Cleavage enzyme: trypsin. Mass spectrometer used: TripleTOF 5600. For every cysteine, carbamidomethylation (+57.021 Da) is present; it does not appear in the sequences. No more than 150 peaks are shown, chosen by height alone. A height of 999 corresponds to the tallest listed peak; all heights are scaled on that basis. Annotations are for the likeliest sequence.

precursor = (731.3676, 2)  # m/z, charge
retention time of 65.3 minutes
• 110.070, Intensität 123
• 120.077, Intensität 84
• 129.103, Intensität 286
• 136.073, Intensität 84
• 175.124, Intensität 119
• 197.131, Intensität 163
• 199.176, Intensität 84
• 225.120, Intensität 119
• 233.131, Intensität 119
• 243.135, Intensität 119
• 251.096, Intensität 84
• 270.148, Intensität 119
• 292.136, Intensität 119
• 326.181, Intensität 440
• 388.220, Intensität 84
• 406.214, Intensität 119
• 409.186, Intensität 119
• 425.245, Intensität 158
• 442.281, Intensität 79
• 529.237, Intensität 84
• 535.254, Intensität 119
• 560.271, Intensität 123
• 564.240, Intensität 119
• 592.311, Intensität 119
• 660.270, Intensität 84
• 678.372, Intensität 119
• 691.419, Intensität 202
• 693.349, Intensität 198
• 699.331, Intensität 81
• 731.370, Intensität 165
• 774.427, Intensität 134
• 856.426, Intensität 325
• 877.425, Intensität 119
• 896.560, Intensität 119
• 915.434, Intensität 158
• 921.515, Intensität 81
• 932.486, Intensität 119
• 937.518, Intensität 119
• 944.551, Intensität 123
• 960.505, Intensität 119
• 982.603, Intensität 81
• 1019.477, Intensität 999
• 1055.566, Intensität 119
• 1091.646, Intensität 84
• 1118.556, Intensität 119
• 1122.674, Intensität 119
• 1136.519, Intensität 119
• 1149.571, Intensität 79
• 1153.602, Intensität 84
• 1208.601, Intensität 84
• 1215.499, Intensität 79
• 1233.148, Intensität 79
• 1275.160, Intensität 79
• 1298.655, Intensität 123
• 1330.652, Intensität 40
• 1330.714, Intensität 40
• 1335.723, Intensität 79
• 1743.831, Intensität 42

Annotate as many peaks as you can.
406.214 = y4 | 592.311 = y6 | 693.349 = y7 | 856.426 = y8 | 1019.477 = y9 | 1118.556 = y10 | 243.135 = b2 | 225.120 = b2-H2O | 425.245 = b4-H2O | 731.370 = parent^2+ | 136.073 = immonium Y

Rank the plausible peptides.
- [Acetyl]-SITVYYTSVSGSR, probability 0.99

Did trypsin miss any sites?
Missed sites: 0.

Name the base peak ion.
The annotation at m/z 1019.477 is y9, which stands for the last 9 residues (YYTSVSGSR), charge 1+.

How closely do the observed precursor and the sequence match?
Error +4.0 ppm vs. calculated m/z 731.3646.

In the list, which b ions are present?
b2.